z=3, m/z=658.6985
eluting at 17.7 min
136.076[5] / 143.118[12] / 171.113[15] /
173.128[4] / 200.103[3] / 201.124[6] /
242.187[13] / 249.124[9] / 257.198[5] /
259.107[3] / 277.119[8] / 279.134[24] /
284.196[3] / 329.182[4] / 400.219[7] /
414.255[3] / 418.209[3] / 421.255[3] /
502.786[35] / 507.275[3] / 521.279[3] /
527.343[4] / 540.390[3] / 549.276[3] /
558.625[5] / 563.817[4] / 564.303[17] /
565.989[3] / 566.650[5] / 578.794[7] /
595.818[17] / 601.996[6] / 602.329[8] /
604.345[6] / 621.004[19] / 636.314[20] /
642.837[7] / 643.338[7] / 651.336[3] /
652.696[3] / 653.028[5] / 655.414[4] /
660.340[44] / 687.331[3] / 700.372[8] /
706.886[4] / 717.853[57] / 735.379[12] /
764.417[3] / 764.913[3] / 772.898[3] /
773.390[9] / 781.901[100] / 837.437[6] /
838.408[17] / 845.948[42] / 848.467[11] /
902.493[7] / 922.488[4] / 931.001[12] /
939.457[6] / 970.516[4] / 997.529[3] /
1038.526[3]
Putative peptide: LGLKKDEADRIVSNRPY (0.99)
Mods: none | Monoisotopic mass: 1973.0694 Da | Error: +2.1 ppm | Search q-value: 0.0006 | Precursor neutral mass: 1973.074 Da
Fragment annotation:
y2	279.134
y4	549.276
y5	636.314
y6	735.379
y7	848.467
y8^2+	502.786
y10^2+	595.818
y11^2+	660.340
y12^2+	717.853
y13^2+	781.901
y14^2+	845.948
y14^3+	564.303
y15^2+	902.493
y15^3+	601.996
y16^2+	931.001
y16^3+	621.004
b2	171.113
b3	284.196
b5	540.390
b6	655.414
b9	970.516
b10^2+	563.817
y3-NH3	418.209
y11-H2O^2+	651.336
y13-H2O^2+	772.898
y13-NH3^2+	773.390
y14-NH3^2+	837.437
y16-NH3^2+	922.488
a2	143.118
precursor-H2O^3+	652.696
precursor-NH3^3+	653.028
int(LK)	242.187
int(KK)	257.198
imm Y	136.076
y15^3+ M+1	602.329

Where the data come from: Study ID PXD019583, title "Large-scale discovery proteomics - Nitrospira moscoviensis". Species of origin: Nitrospira moscoviensis. The sample: strain: M-1; genome: NZ_CP011801.1; material: cells; medium: NOB mineral salts medium with nitrite; setting: membrane bioreactor, steady state; extract: membrane protein fraction (DDM solubilised). Proteolysis was carried out with chymotrypsin. Which instrument? Q Exactive.